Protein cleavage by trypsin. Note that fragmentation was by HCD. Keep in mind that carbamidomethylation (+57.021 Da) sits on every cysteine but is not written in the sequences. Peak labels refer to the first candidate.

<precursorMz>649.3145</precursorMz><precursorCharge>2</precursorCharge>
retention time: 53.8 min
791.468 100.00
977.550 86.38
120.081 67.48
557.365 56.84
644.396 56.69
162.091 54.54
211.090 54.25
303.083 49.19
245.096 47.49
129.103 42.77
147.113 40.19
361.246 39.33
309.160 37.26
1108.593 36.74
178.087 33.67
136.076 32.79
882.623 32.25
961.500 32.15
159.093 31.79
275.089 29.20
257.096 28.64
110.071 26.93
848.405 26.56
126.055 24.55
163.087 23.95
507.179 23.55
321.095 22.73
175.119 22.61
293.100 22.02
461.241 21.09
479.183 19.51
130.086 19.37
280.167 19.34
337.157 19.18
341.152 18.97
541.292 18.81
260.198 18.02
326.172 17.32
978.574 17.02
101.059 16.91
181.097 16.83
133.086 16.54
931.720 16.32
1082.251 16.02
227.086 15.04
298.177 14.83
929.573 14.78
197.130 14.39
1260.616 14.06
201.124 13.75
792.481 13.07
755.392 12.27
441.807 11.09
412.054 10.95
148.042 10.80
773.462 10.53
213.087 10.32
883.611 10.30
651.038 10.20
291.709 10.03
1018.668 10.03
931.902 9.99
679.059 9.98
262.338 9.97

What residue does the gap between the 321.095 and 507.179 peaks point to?
The gap comes to 186.084. The residue that fits is tryptophan (W), residue mass 186.079.

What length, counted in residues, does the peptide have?
10 residues in total.

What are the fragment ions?
y1 +K 147.113, y2 +L 260.198, y3 +T 361.246, y5 +PV 557.365, y6 +S 644.396, y7 +F 791.468, y8 +W 977.550, y9 +M 1108.593, b2 +[Acetyl]-M[Oxidation]M 321.095, b3 +W 507.179, y1-H2O 129.103, y1-NH3 130.086, y7-H2O 773.462, b2-CH4SO 257.096, b2-H2O 303.083, a2 293.100, a3 479.183, internal PV 197.130, internal VT 201.124, internal PVT-H2O 280.167, internal PVT 298.177, F immonium 120.081, W immonium 159.093

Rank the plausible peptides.
[Acetyl]-M[Oxidation]MWFSPVTLK (0.85); [Acetyl]-MM[Oxidation]WFSPVTLK (0.05)
The doubt is over which residue is modified.

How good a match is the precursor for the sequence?
The error is -7.9 ppm relative to the theoretical m/z of 649.3196.